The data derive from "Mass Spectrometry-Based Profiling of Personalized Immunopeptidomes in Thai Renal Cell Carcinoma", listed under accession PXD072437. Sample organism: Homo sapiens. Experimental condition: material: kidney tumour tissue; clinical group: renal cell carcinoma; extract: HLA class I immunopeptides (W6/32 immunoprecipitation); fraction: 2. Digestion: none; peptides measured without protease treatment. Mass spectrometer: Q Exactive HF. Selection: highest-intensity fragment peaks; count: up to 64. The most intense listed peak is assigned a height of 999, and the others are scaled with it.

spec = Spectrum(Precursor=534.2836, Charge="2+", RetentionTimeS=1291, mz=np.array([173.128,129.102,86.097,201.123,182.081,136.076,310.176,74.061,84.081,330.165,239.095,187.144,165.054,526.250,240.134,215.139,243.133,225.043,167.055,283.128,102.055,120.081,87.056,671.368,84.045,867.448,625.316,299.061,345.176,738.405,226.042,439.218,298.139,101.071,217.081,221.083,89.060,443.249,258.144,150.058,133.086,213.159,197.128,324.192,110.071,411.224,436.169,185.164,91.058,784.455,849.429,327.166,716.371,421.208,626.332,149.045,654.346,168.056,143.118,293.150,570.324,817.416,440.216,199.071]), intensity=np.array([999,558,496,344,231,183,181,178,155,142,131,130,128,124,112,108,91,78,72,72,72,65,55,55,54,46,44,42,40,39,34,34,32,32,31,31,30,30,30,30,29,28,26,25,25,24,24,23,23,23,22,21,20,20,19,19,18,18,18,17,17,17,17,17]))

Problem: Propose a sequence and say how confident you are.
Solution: SLELVSEKY
Probability correct: 99%

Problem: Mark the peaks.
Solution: imm(E-H2O) 84.05 | imm(K-NH3) 84.08 | imm(L/I) 86.10 | imm(E) 102.06 | imm(Y) 136.08 | a2 173.13 | y1 182.08 | int. LV-CO 185.16 | int. SE-H2O 199.07 | b2 201.12 | int. LV 213.16 | int. LE-CO 215.14 | int. SE 217.08 | int. EK-H2O 240.13 | int. LE 243.13 | int. EK 258.14 | y2-NH3 293.15 | y2 310.18 | int. SEK-H2O 327.17 | b3 330.17 | int. SEK 345.18 | y3-H2O 421.21 | y3 439.22 | b4 443.25 | y4 526.25 | y5 625.32 | y6 738.41 | y7-H2O 849.43 | y7 867.45

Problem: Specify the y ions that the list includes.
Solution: y1, y2, y3, y4, y5, y6 and y7.

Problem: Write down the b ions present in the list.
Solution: b2, b3 and b4.